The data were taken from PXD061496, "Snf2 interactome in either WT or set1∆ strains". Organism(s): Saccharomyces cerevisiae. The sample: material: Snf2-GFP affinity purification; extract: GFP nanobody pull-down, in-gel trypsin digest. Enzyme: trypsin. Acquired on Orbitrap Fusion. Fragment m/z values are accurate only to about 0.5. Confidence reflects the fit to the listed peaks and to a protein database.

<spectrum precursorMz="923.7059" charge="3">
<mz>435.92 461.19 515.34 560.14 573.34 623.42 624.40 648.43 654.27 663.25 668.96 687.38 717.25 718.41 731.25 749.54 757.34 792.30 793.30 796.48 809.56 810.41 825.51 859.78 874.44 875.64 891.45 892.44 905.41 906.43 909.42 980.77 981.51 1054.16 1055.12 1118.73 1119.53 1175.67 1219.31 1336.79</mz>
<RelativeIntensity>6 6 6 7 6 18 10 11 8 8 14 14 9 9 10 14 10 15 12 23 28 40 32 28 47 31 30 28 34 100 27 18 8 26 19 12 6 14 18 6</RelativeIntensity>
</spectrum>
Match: SSSASNEFVPNTSDN(deam)NNNSN(deam)NHNM(ox)R - less likely, 10% / SSSASNEFVPNTSDNN(deam)NNSN(deam)NHNM(ox)R - less likely, 10% / SSSASNEFVPNTSDNNNN(deam)SN(deam)NHNM(ox)R - less likely, 5% / SSSASNEFVPNTSDNNN(deam)NSN(deam)NHNM(ox)R - less likely, 5% / something else - more likely than not, 70%
Observed mass: 2768.096 Da
Peak labels (top candidate): {"573.34": "y4", "654.27": "y17^3", "663.25": "b7", "687.38": "y5", "731.25": "y12^2", "792.30": "b8-H2O", "810.41": "b8", "825.51": "y14^2", "891.45": "b9-H2O", "909.42": "b9", "980.77": "y17^2", "1054.16": "y18^2", "1118.73": "y19^2", "1175.67": "y20^2", "1219.31": "y21^2"}